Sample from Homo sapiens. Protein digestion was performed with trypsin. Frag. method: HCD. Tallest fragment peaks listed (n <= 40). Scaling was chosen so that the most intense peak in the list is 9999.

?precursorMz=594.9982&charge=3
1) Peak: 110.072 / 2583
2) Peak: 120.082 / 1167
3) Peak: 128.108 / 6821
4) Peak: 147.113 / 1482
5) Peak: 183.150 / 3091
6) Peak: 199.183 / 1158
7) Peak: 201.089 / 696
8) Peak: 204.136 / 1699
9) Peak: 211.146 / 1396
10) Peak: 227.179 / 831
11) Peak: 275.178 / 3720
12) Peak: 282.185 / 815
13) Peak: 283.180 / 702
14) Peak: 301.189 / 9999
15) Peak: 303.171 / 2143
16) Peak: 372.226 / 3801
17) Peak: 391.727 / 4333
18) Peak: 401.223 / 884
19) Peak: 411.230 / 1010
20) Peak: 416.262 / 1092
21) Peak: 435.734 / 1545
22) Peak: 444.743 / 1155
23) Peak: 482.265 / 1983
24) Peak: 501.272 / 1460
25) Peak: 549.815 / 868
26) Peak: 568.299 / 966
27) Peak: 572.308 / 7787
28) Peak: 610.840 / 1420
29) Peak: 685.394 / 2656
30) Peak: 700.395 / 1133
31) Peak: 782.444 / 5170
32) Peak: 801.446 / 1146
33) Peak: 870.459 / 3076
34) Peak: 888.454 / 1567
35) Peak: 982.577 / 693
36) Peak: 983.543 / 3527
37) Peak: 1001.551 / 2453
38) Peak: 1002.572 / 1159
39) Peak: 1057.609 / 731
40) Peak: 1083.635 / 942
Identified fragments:
* 147.11 = y1 +K
* 204.14 = y2 +G
* 301.19 = y3 +P
* 372.23 = y4 +A
* 501.27 = y5 +E
* 572.31 = y6 +A
* 685.39 = y7 +I
* 782.44 = y8 +P
* 391.73 = y8++
* 982.58 = y10 +SL
* 610.84 = y12++ +HT
* 303.17 = b2 +[Acetyl]-LF
* 416.26 = b3 +L
* 700.40 = b5 +FH
* 801.45 = b6 +T
* 401.22 = b6++
* 888.45 = b7 +S
* 444.74 = b7++
* 1001.55 = b8 +L
* 549.82 = b9++ +P
* 283.18 = y3-H2O
* 870.46 = b7-H2O
* 435.73 = b7-H2O++
* 983.54 = b8-H2O
* 128.11 = a1
* 275.18 = a2
* 183.15 = LP-CO internal
* 201.09 = AE internal
* 211.15 = LP internal
* 282.19 = PIA internal
* 411.23 = PIAE internal
* 482.27 = PIAEA internal
* 110.07 = immonium H
* 120.08 = immonium F
Leading candidate: [Acetyl]-LFLFHTSLPIAEAPGK [0.99]
Explained intensity: 94%; Protein match: Protein transport protein Sec24C (SEC24C, P53992); Species: Homo sapiens; Measured neutral mass: 1781.973 Da